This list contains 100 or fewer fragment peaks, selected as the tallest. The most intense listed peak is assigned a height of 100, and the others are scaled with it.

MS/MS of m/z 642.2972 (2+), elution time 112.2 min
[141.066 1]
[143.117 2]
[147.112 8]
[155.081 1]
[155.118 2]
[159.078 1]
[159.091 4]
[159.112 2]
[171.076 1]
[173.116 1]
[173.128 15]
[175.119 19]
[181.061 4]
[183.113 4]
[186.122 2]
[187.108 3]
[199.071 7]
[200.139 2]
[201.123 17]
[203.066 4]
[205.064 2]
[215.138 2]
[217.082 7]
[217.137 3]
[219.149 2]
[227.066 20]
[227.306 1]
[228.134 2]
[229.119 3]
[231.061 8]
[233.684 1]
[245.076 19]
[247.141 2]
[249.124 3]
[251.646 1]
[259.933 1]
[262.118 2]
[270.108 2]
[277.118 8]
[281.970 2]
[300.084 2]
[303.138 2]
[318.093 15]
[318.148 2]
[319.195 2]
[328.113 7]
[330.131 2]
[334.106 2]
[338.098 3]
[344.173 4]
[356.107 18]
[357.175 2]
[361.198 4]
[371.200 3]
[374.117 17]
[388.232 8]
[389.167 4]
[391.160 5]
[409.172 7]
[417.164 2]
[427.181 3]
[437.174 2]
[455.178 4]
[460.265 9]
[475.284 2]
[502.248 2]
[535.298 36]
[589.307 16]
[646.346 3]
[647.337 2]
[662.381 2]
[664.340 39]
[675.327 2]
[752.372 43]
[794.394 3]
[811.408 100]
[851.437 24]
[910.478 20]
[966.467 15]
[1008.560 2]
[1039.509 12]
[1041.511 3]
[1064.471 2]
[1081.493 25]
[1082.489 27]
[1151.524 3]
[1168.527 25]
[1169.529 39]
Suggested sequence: EDEVFEFNVR
Reliability: confident
Not ruled out: none in contention
Modified residues: none
Formula: C57H82N14O20
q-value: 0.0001
From protein: Putative lipoprotein (Bd0296, Q6MR05)
Position in protein: 218-227
Species: Bdellovibrio bacteriovorus
Neutral mass: 1282.580 Da
Peak identities: {"y1": 175.119, "y3": 388.232, "y4": 535.298, "y5": 664.340, "y6": 811.408, "y7": 910.478, "y8": 1039.509, "b2": 245.076, "b3": 374.117, "y3-NH3": 371.200, "b2-H2O": 227.066, "b3-H2O": 356.107, "b4-H2O": 455.178, "a2": 217.082, "int(EV-CO)": 201.123, "int(VF-CO)": 219.149, "int(EV)": 229.119, "int(VF)": 247.141, "int(FE-CO)": 249.124, "int(FN)": 262.118, "int(FE)": 277.118, "int(EFN)": 391.160}

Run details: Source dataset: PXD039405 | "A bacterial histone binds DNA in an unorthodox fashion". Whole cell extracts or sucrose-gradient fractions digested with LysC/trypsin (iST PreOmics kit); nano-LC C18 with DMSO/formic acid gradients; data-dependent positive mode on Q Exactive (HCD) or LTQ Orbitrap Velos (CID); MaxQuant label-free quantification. Sample conditions: organism: Bdellovibrio bacteriovorus; material: cells; extract: whole cell extract; method: Q Exactive, HCD, 120 min gradient. The sample was digested using trypsin. Fragmentation technique: HCD.